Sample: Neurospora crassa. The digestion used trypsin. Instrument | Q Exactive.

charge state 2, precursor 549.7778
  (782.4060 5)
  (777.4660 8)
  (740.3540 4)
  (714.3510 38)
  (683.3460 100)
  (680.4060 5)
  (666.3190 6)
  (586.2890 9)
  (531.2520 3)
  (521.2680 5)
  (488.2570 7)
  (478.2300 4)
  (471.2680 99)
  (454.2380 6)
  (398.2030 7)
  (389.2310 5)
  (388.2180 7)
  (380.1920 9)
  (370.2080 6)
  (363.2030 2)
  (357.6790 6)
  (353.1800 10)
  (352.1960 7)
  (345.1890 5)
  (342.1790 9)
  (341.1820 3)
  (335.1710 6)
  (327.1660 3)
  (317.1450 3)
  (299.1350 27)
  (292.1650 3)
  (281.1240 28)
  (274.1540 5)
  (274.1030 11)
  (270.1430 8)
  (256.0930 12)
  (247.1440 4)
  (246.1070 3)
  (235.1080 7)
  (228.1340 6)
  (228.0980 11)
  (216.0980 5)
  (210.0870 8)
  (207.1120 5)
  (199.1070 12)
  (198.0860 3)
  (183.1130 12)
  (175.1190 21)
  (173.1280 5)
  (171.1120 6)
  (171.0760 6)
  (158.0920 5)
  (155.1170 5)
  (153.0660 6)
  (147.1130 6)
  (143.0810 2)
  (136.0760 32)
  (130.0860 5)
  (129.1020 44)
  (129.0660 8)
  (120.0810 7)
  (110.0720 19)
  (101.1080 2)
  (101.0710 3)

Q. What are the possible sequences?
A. AGSTVPDGPAAR
Confidence: 0.99
Close rivals: none

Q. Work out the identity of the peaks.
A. 175.1190 = y1, 471.2680 = y5, 586.2890 = y6, 683.3460 = y7, 342.1790 = y7++, 782.4060 = y8, 129.0660 = b2, 216.0980 = b3, 317.1450 = b4, 158.0920 = y1-NH3, 454.2380 = y5-NH3, 666.3190 = y7-NH3, 198.0860 = b3-H2O, 299.1350 = b4-H2O, 398.2030 = b5-H2O, 101.0710 = a2, 143.0810 = AA internal, 228.0980 = GST-H2O internal, 246.1070 = GST internal

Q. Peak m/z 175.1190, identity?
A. The signal at m/z 175.1190 corresponds to y1, namely the last residue (R), charge 1+.

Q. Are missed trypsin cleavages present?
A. Missed sites: 0.

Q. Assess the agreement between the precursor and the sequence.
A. Calculated m/z 549.7805 implies an error of -5.0 ppm.